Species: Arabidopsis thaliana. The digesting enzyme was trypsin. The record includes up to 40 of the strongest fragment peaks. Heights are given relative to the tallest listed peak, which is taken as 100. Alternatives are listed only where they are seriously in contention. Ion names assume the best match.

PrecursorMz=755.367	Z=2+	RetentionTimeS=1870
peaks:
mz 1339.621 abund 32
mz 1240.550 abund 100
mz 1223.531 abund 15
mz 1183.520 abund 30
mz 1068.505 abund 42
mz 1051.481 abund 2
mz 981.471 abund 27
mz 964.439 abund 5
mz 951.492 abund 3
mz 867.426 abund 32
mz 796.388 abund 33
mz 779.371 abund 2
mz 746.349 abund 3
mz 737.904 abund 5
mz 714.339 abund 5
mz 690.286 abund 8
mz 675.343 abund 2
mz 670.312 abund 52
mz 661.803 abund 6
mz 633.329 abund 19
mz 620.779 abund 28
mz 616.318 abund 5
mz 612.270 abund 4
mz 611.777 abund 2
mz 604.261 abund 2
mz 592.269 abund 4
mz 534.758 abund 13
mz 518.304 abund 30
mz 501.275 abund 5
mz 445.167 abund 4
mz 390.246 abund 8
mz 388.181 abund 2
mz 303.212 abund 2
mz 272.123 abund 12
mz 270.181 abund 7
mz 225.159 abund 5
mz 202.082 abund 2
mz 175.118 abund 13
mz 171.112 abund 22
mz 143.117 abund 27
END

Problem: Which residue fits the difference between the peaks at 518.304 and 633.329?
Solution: A gap of 115.025 fits aspartate (D), residue mass 115.027.

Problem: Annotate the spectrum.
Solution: 175.118 is y1 | 303.212 is y2 | 390.246 is y3 | 518.304 is y4 | 633.329 is y5 | 796.388 is y6 | 867.426 is y7 | 981.471 is y8 | 1068.505 is y9 | 534.758 is y9²⁺ | 1183.520 is y10 | 592.269 is y10²⁺ | 1240.550 is y11 | 620.779 is y11²⁺ | 1339.621 is y12 | 670.312 is y12²⁺ | 171.112 is b2 | 270.181 is b3 | 714.339 is b8 | 501.275 is y4-NH3 | 779.371 is y6-NH3 | 964.439 is y8-NH3 | 1051.481 is y9-NH3 | 1223.531 is y11-NH3 | 611.777 is y11-H2O²⁺ | 612.270 is y11-NH3²⁺ | 661.803 is y12-NH3²⁺ | 143.117 is a2 | 202.082 is internal-SN | 272.123 is internal-VGD

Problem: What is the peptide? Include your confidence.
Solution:
1. GIVGDSNAYDQSKR (confidence 99%)

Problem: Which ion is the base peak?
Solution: m/z 1240.550 is identified as y11, representing the last 11 residues (GDSNAYDQSKR), charge 1+.